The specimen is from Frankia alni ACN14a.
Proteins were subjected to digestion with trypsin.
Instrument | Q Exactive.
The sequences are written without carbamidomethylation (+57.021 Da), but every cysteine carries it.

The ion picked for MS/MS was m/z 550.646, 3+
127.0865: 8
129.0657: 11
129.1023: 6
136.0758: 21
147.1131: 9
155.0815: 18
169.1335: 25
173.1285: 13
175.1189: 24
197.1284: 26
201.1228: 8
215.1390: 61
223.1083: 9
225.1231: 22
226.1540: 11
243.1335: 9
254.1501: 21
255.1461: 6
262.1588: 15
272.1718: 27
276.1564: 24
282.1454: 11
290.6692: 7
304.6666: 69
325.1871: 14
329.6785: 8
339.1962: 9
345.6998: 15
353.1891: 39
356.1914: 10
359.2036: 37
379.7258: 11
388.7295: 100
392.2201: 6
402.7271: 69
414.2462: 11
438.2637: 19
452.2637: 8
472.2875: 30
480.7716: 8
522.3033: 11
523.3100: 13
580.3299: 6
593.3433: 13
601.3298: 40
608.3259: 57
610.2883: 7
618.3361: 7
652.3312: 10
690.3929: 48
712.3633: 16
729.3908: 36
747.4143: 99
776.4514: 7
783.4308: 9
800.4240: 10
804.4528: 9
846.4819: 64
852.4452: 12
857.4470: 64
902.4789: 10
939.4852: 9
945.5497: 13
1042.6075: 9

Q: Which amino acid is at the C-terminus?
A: Arginine, symbol R.

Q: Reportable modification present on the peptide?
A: None.

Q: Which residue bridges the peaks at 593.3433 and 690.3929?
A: The difference is 97.0496, which corresponds to proline (P), residue mass 97.0528.

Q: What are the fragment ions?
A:
- b(2)-NH3++, 127.09
- internal GP, 155.08
- internal PV-CO, 169.13
- internal LS-CO, 173.13
- y(1)+, 175.12
- internal PV, 197.13
- internal LS, 201.12
- internal GPV, 254.15
- b(5)++, 276.16
- b(6)++, 304.67
- internal VGPA, 325.19
- y(6)++, 345.70
- b(7)++, 353.19
- b(8)++, 402.73
- b(4)+, 414.25
- b(9)++, 452.26
- b(10)++, 480.77
- y(4)+, 522.30
- a(6)+, 580.33
- y(5)+, 593.34
- b(6)+, 608.33
- y(6)+, 690.39
- y(7)+, 747.41
- a(8)+, 776.45
- b(8)+, 804.45
- y(8)+, 846.48
- y(9)+, 945.55
- y(10)+, 1042.61

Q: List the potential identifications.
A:
1. RLSGHGPVVGPAFTVR [99%]
Probable second peptide in the scan: ELGAQELSPR, charge 2, m/z 550.29; its peaks: b(2)+ 243.13, y(2)+ 272.17, y(3)+ 359.20, y(4)+ 472.29, y(5)+ 601.33, y(6)+ 729.39, y(7)+ 800.42, y(8)+ 857.45